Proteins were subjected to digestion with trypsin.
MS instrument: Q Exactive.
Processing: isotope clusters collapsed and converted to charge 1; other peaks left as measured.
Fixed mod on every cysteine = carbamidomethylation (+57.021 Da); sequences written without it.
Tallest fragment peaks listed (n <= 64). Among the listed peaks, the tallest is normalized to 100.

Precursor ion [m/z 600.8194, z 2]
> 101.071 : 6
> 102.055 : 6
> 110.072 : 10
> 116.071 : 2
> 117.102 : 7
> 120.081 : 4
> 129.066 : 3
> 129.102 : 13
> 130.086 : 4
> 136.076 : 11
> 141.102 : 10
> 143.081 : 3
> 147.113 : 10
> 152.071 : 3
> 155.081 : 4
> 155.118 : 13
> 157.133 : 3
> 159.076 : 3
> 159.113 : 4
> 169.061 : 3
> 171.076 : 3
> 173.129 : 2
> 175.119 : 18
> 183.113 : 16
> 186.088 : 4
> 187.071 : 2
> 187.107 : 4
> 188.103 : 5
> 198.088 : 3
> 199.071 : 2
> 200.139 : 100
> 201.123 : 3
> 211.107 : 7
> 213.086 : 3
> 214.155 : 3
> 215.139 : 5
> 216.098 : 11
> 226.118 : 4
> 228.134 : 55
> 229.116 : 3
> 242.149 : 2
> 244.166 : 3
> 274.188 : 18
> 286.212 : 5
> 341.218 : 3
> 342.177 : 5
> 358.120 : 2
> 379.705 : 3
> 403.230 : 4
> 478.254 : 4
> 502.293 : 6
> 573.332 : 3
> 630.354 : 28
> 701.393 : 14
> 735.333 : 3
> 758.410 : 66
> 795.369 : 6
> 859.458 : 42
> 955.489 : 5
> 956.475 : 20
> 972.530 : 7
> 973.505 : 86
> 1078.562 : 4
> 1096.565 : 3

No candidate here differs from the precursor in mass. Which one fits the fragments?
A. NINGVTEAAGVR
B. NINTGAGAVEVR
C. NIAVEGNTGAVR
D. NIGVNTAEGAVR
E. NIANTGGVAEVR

Choice B, NINTGAGAVEVR. How many b and y ions does each candidate match? 6 for A, 13 for B, 4 for C, 4 for D and 7 for E.

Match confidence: 0.99
Annotation: 175.12 = y1, 274.19 = y2, 403.23 = y3, 502.29 = y4, 573.33 = y5, 630.35 = y6, 701.39 = y7, 758.41 = y8, 379.71 = y8^2, 859.46 = y9, 973.51 = y10, 228.13 = b2, 342.18 = b3, 955.49 = y10-H2O, 956.48 = y10-NH3, 478.25 = y10-H2O^2, 211.11 = b2-NH3, 200.14 = a2, 101.07 = int(GA-CO), 129.07 = int(GA), 159.08 = int(TG), 186.09 = int(GAG), 188.10 = int(NT-CO), 198.09 = int(NT-H2O), 201.12 = int(VE-CO), 216.10 = int(NT), 229.12 = int(VE), 102.06 = imm(E)